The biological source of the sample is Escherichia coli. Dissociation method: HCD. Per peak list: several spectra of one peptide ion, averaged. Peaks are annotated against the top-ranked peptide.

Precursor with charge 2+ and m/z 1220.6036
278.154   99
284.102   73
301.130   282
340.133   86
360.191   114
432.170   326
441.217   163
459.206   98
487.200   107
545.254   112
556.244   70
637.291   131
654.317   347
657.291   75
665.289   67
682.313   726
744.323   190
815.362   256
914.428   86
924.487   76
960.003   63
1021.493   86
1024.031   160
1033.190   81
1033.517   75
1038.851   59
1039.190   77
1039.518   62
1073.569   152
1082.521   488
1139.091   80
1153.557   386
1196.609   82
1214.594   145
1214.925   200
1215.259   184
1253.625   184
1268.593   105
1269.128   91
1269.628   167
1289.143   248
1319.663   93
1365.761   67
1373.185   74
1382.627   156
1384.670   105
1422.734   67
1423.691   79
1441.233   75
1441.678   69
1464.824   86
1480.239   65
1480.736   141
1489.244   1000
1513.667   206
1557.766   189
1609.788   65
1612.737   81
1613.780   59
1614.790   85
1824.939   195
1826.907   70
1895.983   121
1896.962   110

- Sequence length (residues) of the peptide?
  22 residues in total.

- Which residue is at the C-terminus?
  Lysine, K.

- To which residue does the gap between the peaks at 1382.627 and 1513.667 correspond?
  The two peaks differ by 131.040; this matches methionine (M), residue mass 131.040.

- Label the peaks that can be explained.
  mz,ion
278.154,y2
360.191,int VPY
441.217,y3
556.244,y4
657.291,y5
744.323,y6
815.362,y7
914.428,y8
1082.521,y10
1153.557,y11
1268.593,y12
1382.627,y13
1513.667,y14
1612.737,y15

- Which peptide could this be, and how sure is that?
  RVPYIAQVMNDAPAVASTDYMK (prob. 99%)

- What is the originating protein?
  Pyruvate dehydrogenase E1 component (aceE, P0AFG8), residues 785 to 806.

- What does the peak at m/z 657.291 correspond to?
  That peak, m/z 657.291, is y5: the last 5 residues (TDYMK), charge 1+.

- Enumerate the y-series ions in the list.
  y2, y3, y4, y5, y6, y7, y8, y10, y11, y12, y13, y14 and y15.